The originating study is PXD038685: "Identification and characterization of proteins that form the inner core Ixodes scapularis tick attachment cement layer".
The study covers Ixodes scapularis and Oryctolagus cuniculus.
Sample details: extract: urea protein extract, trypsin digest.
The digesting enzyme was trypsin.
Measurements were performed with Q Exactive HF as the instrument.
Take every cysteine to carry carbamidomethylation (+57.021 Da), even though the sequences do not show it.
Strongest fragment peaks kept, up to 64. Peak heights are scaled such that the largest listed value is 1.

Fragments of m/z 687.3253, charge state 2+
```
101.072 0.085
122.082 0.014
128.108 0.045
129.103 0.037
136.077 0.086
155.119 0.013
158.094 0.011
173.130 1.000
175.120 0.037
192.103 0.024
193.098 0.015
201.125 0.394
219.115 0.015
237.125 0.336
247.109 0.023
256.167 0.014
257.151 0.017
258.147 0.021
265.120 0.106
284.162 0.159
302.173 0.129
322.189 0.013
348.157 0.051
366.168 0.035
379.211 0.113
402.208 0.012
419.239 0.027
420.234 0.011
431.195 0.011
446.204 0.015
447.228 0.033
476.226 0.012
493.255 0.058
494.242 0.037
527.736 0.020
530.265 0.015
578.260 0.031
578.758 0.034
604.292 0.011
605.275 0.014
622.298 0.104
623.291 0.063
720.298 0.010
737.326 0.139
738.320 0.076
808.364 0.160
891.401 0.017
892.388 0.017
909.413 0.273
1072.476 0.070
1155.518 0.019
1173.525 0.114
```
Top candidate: TVTYTADENGFR
Confidence: near certain, 99%
Chemical formula: C59H88N16O22
Theoretical neutral mass: 1372.6259 Da
Precursor mass error: +7.4 ppm
Intensity explained: 87%
Backbone bonds with an ion: 10 of 11
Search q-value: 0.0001
Measured neutral mass: 1372.636 Da
Stretches of unproven order: T1-V2
Fragment assignments: 175.120 = y1 | 322.189 = y2 | 379.211 = y3 | 493.255 = y4 | 622.298 = y5 | 737.326 = y6 | 808.364 = y7 | 909.413 = y8 | 1072.476 = y9 | 1173.525 = y10 | 201.125 = b2 | 302.173 = b3 | 158.094 = y1-NH3 | 476.226 = y4-NH3 | 604.292 = y5-H2O | 605.275 = y5-NH3 | 720.298 = y6-NH3 | 891.401 = y8-H2O | 892.388 = y8-NH3 | 446.204 = y8-H2O++ | 527.736 = y9-H2O++ | 1155.518 = y10-H2O | 578.260 = y10-H2O++ | 578.758 = y10-NH3++ | 284.162 = b3-H2O | 447.228 = b4-H2O | 173.130 = a2 | 237.125 = int(TY-CO) | 247.109 = int(TY-H2O) | 265.120 = int(TY) | 348.157 = int(TYT-H2O) | 366.168 = int(TYT) | 136.077 = Y immonium